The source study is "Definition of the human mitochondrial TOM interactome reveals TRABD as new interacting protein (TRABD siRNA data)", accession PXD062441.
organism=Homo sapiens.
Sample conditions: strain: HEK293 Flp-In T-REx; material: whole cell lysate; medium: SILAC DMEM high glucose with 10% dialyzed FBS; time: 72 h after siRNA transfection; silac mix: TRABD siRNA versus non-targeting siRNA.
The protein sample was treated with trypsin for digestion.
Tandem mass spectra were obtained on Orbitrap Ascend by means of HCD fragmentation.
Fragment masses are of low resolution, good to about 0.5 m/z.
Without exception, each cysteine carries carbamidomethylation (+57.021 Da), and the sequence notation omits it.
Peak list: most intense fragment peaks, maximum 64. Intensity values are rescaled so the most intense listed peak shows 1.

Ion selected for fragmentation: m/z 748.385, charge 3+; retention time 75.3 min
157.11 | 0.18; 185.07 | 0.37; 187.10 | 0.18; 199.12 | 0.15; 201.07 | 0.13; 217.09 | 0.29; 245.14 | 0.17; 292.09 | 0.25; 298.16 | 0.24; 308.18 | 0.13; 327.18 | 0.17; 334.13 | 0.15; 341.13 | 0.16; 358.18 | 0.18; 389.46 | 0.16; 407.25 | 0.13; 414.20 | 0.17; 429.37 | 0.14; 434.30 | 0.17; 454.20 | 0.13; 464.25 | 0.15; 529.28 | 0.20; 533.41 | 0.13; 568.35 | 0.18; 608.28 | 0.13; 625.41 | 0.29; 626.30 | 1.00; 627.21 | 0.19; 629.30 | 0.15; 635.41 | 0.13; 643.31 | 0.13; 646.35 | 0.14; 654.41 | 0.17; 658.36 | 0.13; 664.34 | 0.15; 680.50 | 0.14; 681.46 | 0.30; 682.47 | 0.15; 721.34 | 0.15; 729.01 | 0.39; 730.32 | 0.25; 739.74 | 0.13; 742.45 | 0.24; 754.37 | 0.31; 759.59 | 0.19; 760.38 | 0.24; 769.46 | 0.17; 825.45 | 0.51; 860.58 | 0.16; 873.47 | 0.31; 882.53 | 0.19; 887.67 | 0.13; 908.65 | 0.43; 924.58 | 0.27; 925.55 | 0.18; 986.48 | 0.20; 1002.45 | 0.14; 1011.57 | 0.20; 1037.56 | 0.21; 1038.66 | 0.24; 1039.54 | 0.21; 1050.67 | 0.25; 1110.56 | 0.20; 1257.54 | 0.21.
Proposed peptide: MLIAMVDVIFADVAQPDQTR[+10.0083] 0.99
Molecular formula: C92[13C]6H161N21[15N]4O30S2
Calculated mass: 2242.1365 Da
Intensity explained: 41%
Backbone bonds with an ion: 14 of 19
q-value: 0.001
Source protein: rRNA 2'-O-methyltransferase fibrillarin (FBL, P22087)
Matched peaks: y1 (185.07); a2 (217.09); b2 (245.14); b3 (358.18); y3 (414.20); b4 (429.37); y4 (529.28); y5-18 (608.28); y5 (626.30); y5 M+1 (627.21); y11^2 (629.30); precursor-18^3 (742.45); y6 (754.37); y7 (825.45); b8 (873.47); y8 (924.58); y8 M+1 (925.55); b9 (986.48); y9 (1039.54); y10 (1110.56); y11 (1257.54)